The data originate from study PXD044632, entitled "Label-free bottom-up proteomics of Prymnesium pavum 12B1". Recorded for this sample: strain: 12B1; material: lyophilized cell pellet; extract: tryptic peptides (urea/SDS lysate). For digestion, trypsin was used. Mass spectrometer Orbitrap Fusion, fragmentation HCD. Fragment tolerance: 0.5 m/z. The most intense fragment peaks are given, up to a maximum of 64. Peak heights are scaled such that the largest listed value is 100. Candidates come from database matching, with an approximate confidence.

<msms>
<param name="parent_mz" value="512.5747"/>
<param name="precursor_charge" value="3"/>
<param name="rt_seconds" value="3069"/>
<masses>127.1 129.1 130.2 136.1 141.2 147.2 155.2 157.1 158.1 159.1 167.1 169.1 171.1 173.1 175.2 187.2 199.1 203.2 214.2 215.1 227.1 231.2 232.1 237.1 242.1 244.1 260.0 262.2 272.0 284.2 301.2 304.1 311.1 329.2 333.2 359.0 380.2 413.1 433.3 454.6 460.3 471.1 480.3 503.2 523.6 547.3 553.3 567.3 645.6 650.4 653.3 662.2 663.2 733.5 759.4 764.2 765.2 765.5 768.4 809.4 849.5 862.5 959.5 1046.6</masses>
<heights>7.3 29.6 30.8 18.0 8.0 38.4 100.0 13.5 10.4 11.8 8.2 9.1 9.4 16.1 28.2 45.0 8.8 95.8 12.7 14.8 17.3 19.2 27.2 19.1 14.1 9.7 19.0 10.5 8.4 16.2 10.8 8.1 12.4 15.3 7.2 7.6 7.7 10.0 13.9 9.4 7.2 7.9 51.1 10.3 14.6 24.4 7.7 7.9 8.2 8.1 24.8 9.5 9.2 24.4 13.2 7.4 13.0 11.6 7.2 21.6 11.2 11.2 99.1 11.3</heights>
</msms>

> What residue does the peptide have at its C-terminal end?
R = arginine.

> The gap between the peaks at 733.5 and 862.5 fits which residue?
The separation is 129.0, consistent with glutamate (E) at residue mass 129.0.

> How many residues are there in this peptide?
The peptide is 14 residues long.

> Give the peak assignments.
175.2: y1, 547.3: y4, 733.5: y6, 862.5: y7, 959.5: y8, 480.3: y8(2+), 1046.6: y9, 567.3: y10(2+), 653.3: y12(2+), 231.2: b2, 471.1: y8-18(2+), 203.2: a2

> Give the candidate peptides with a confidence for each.
VMGDSSPEADKLMR, probability 99%